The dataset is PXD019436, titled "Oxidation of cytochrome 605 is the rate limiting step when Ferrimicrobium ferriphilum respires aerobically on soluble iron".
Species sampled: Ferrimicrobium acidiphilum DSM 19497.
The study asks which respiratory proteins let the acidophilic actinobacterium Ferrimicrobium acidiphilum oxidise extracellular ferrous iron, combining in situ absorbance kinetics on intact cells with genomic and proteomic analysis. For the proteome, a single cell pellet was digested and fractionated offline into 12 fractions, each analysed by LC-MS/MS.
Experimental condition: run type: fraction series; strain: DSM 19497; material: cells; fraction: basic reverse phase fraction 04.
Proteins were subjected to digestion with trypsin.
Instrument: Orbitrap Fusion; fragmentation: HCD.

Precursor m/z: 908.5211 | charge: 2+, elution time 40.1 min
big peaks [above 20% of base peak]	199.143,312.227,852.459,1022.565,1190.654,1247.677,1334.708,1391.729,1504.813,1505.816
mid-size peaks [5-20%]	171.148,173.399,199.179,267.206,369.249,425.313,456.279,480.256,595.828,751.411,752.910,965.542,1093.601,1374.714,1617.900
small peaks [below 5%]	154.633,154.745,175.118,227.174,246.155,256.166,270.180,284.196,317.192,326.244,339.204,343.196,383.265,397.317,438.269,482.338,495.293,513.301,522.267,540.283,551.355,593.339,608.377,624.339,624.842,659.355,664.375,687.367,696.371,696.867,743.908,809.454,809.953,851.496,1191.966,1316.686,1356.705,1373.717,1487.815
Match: VVIIGSGPAGLTSAIYAAR (confidence 0.99)
Chemical formula: C82H138N22O24
Matched intensity: 91%
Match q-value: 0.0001
Species: Ferrimicrobium acidiphilum
What each peak is:
y1	175.118
y2	246.155
y3	317.192
y4	480.256
y5	593.339
y6	664.375
y7	751.411
y8	852.459
y9	965.542
y10	1022.565
y11	1093.601
y12	1190.654
y12(2+)	595.828
y13	1247.677
y13(2+)	624.339
y14	1334.708
y15	1391.729
y15(2+)	696.371
y16	1504.813
y16(2+)	752.910
y17	1617.900
y17(2+)	809.454
b2	199.143
b3	312.227
b4	425.313
b5	482.338
b10	851.496
y14-H2O	1316.686
y15-H2O	1373.717
y15-NH3	1374.714
y15-H2O(2+)	687.367
y16-H2O(2+)	743.908
b6-H2O	551.355
b7-H2O	608.377
a2	171.148
a4	397.317
internal II-CO	199.179
internal II	227.174
internal IIG	284.196
internal VII	326.244
internal PAGL	339.204
internal AGLT	343.196
internal VIIG	383.265
y13(2+) iso1	624.842
y15(2+) iso1	696.867
y17(2+) iso1	809.953
y16 iso1	1505.816